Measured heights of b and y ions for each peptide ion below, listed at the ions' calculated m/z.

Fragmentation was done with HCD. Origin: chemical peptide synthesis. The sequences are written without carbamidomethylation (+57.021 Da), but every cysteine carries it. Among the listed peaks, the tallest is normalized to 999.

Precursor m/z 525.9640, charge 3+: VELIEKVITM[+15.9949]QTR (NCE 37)
> 175.119=162 (y1)
> 229.118=999 (b2)
> 276.167=63 (y2)
> 326.658=13 (y5(2+))
> 342.202=134 (b3)
> 404.225=138 (y3)
> 455.286=13 (b4)
> 496.781=218 (y8(2+))
> 551.261=139 (y4)
> 561.303=123 (y9(2+))
> 617.845=83 (y10(2+))
> 652.308=484 (y5)
> 674.387=103 (y11(2+))
> 701.387=761 (b12(2+))
> 712.424=53 (b6)
> 738.908=48 (y12(2+))
> 765.392=690 (y6)
> 811.492=31 (b7)
> 864.461=473 (y7)
> 992.556=150 (y8)
> 1121.598=144 (y9)
> 1234.682=10 (y10)

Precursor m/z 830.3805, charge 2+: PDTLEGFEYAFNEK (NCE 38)
> 147.113=189 (y1)
> 213.087=999 (b2)
> 276.155=140 (y2)
> 314.135=861 (b3)
> 390.198=330 (y3)
> 427.219=41 (b4)
> 537.267=290 (y4)
> 556.261=28 (b5)
> 608.304=182 (y5)
> 771.367=142 (y6)
> 900.410=58 (y7)
> 1104.500=69 (y9)
> 1233.542=36 (y10)

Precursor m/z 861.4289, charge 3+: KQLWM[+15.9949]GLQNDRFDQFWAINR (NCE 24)
> 175.119=421 (y1)
> 257.161=148 (b2)
> 370.245=303 (b3)
> 556.324=125 (b4)
> 676.847=501 (y10(2+))
> 791.381=145 (y12(2+))
> 824.899=578 (b13(2+))
> 934.489=434 (y7)
> 940.464=766 (y15(2+))
> 1013.981=478 (y16(2+))
> 1107.021=922 (y17(2+))
> 1163.563=999 (y18(2+))
> 1204.584=206 (b19(2+))
> 1227.592=324 (y19(2+))

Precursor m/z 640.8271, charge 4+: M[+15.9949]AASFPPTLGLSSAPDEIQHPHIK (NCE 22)
> 147.113=19 (y1)
> 219.080=78 (b2)
> 290.117=30 (b3)
> 494.309=25 (y4)
> 524.217=133 (b5)
> 524.611=25 (y14(3+))
> 581.313=144 (y16(3+))
> 607.320=295 (y10(2+))
> 621.270=19 (b6)
> 642.838=173 (y11(2+))
> 679.697=129 (y19(3+))
> 686.354=480 (y12(2+))
> 728.720=22 (y20(3+))
> 729.870=910 (y13(2+))
> 786.412=309 (y14(2+))
> 814.923=999 (y15(2+))
> 819.371=146 (b8)
> 871.465=178 (y16(2+))
> 921.989=118 (y17(2+))
> 932.455=27 (b9)
> 970.515=73 (y18(2+))
> 989.476=181 (b10)

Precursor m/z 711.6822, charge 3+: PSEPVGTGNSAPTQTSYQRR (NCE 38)
> 175.119=230 (y1)
> 185.092=233 (b2)
> 314.135=180 (b3)
> 411.187=23 (b4)
> 568.794=148 (y9(2+))
> 604.313=80 (y10(2+))
> 647.829=76 (y11(2+))
> 704.850=86 (y12(2+))
> 733.361=228 (y13(2+))
> 783.885=112 (y14(2+))
> 812.395=723 (y15(2+))
> 861.930=257 (y16(2+))
> 910.456=999 (y17(2+))
> 938.480=19 (y7)
> 974.977=54 (y18(2+))
> 1018.493=197 (y19(2+))
> 1136.581=52 (y9)

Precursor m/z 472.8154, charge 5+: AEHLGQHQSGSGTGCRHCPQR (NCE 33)
> 175.119=285 (y1)
> 200.619=86 (y3(2+))
> 201.087=94 (b2)
> 226.119=58 (b4(2+))
> 280.634=65 (y4(2+))
> 303.178=87 (y2)
> 338.146=438 (b3)
> 349.164=52 (y5(2+))
> 349.165=52 (b10(3+))
> 357.496=65 (y8(3+))
> 378.176=24 (b11(3+))
> 387.188=39 (b7(2+))
> 391.178=68 (y9(3+))
> 400.230=830 (y3)
> 410.186=99 (y10(3+))
> 427.214=51 (y6(2+))
> 439.196=50 (y11(3+))
> 451.217=215 (b8(2+))
> 458.203=98 (y12(3+))
> 487.214=70 (y13(3+))
> 494.733=42 (b9(2+))
> 507.229=220 (y7(2+))
> 508.251=99 (b5)
> 523.244=89 (b10(2+))
> 535.740=999 (y8(2+))
> 555.250=42 (b16(3+))
> 560.261=292 (y4)
> 566.760=29 (b11(2+))
> 575.587=171 (y15(3+))
> 586.264=324 (y9(2+))
> 595.271=82 (b12(2+))
> 614.775=512 (y10(2+))
> 636.310=126 (b6)
> 637.280=128 (y17(3+))
> 658.291=306 (y11(2+))
> 674.975=25 (y18(3+))
> 686.802=385 (y12(2+))
> 697.320=126 (y5)
> 730.318=481 (y13(2+))
> 773.369=93 (b7)
> 794.347=215 (y14(2+))
> 862.876=46 (y15(2+))

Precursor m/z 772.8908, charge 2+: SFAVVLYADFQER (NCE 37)
> 175.119=326 (y1)
> 235.108=863 (b2)
> 304.162=80 (y2)
> 306.145=999 (b3)
> 405.213=314 (b4)
> 432.220=30 (y3)
> 504.282=31 (b5)
> 579.289=610 (y4)
> 694.315=157 (y5)
> 765.353=309 (y6)
> 928.416=578 (y7)
> 1041.500=662 (y8)
> 1140.568=594 (y9)
> 1239.637=108 (y10)
> 1310.674=97 (y11)

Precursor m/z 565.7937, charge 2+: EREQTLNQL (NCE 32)
> 132.102=148 (y1)
> 260.160=153 (y2)
> 272.130=21 (b4(2+))
> 286.151=86 (b2)
> 322.654=113 (b5(2+))
> 374.203=90 (y3)
> 379.196=22 (b6(2+))
> 415.194=98 (b3)
> 436.217=69 (b7(2+))
> 500.246=155 (b8(2+))
> 543.252=380 (b4)
> 644.300=999 (b5)
> 757.384=978 (b6)
> 845.436=13 (y7)
> 871.427=888 (b7)
> 999.485=184 (b8)

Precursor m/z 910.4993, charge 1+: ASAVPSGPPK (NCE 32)
> 244.166=27 (y2)
> 329.182=53 (b4)
> 341.218=306 (y3)
> 398.240=115 (y4)
> 570.288=32 (b7)
> 582.325=999 (y6)
> 681.393=55 (y7)

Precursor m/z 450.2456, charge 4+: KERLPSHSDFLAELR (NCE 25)
> 175.119=26 (y1)
> 244.645=76 (y4(2+))
> 288.203=164 (y2)
> 301.187=44 (y5(2+))
> 312.507=7 (b8(3+))
> 350.849=139 (b9(3+))
> 374.721=8 (y6(2+))
> 399.872=102 (b10(3+))
> 417.246=272 (y3)
> 424.741=26 (b7(2+))
> 437.567=41 (b11(3+))
> 461.246=18 (b12(3+))
> 468.257=10 (b8(2+))
> 488.283=764 (y4)
> 504.260=13 (b13(3+))
> 525.770=304 (b9(2+))
> 557.293=10 (y14(3+))
> 599.304=999 (b10(2+))
> 601.367=110 (y5)
> 655.846=245 (b11(2+))
> 691.365=40 (b12(2+))
> 748.435=33 (y6)